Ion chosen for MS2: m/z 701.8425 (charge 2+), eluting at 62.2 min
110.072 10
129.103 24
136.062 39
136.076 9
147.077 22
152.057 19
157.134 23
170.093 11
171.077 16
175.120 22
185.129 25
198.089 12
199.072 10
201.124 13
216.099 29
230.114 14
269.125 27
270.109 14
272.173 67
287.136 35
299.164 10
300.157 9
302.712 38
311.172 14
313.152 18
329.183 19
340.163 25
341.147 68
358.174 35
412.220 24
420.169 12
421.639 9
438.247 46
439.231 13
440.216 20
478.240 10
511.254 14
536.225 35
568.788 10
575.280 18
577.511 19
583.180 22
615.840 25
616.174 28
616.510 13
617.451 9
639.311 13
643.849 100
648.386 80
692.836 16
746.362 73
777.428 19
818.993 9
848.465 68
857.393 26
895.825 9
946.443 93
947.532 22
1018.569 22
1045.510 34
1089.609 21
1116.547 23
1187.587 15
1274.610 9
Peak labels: {"y1 +R": 175.120, "y2 +P": 272.173, "y4 +PS(ph)": 536.225, "y6 +PL": 746.362, "y8 +AE": 946.443, "y9 +V": 1045.510, "y10 +A": 1116.547, "y11 +A": 1187.587, "y12 +S": 1274.610, "b2 +QS": 216.099, "b3 +A": 287.136, "b4 +A": 358.174, "y4-H3PO4": 438.247, "y6-H3PO4": 648.386, "y7-H3PO4": 777.428, "y7-H2O": 857.393, "y8-H3PO4": 848.465, "y9-H3PO4": 947.532, "y10-H3PO4": 1018.569, "y11-H3PO4": 1089.609, "b2-H2O": 198.089, "b2-NH3": 199.072, "b3-H2O": 269.125, "b3-NH3": 270.109, "b4-H2O": 340.163, "b4-NH3": 341.147, "b5-H2O": 439.231, "b5-NH3": 440.216, "b6-NH3": 511.254, "b7-H2O": 639.311, "prec-H2O++": 692.836, "SAA internal": 230.114, "VAE internal": 300.157, "SAAV internal": 329.183}
Leading candidate: QSAAVAEPLPS(ph)PR (confident, 99%)
Chemical formula: C57H96N17O22P
Calculated mass: 1401.6653 Da
Share of listed intensity explained: 63%
Protein's organism: Homo sapiens
Neutral mass: 1401.670 Da
Cleavage: one end was not made by the enzyme
Order taken from the database: A6-E7, P8-L9, P10-S11

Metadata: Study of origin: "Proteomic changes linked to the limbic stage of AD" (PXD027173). The specimen is from Homo sapiens. The peptides result from digestion with trypsin. The instrument was Q Exactive HF, and the fragmentation method was HCD.